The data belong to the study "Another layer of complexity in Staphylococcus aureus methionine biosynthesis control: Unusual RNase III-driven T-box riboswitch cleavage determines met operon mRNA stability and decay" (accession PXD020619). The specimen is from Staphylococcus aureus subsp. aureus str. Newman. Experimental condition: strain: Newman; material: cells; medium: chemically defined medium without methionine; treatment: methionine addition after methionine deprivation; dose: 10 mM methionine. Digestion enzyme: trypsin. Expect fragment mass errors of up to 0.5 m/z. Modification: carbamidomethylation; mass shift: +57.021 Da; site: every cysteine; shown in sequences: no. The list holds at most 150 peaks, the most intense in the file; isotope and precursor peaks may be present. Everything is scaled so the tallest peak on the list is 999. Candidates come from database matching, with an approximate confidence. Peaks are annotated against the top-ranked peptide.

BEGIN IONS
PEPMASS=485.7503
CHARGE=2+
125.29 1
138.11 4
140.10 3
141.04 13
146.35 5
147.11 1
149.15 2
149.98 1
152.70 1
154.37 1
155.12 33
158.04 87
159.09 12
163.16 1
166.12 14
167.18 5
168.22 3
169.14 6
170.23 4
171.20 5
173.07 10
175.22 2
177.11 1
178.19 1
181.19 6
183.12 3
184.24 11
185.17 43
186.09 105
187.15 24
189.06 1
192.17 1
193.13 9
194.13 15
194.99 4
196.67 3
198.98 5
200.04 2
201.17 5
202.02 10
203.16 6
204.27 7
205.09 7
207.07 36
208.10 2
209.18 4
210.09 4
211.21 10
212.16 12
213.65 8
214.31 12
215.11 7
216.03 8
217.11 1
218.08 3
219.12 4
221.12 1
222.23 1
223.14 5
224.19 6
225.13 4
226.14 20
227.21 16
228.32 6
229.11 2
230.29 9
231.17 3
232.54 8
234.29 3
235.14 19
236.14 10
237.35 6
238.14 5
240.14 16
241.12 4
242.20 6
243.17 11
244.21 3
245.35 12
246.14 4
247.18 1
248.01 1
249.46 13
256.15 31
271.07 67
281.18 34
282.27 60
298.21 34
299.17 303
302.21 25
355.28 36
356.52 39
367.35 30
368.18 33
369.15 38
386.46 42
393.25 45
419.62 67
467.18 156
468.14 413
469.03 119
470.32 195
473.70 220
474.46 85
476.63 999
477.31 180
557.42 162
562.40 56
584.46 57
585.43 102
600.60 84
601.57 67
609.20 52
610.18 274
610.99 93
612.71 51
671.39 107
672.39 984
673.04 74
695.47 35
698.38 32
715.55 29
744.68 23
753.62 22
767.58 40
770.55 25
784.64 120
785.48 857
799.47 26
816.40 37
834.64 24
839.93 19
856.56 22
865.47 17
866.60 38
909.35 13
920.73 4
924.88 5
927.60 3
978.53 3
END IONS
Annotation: 155.12 (y1), 256.15 (y2), 355.28 (y3), 470.32 (y4), 585.43 (y5), 672.39 (y6), 785.48 (y7), 393.25 (y7 2+), 856.56 (y8), 186.09 (b2), 299.17 (b3), 816.40 (b8), 281.18 (b3-H2O), 282.27 (b3-NH3), 368.18 (b4-H2O), 369.15 (b4-NH3), 698.38 (b7-NH3), 799.47 (b8-NH3), 158.04 (a2), 476.63 (precursor-H2O 2+)
Possible identities:
1. NALSDDVTK(+8) (confidence 0.99)
Molecular formula: C33[13C]6H67N9[15N]2O17; Calculated mass: 969.4858 Da; Precursor mass error: +0.2 ppm; Matched intensity: 53%; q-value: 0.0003; Residues the ladder does not order: none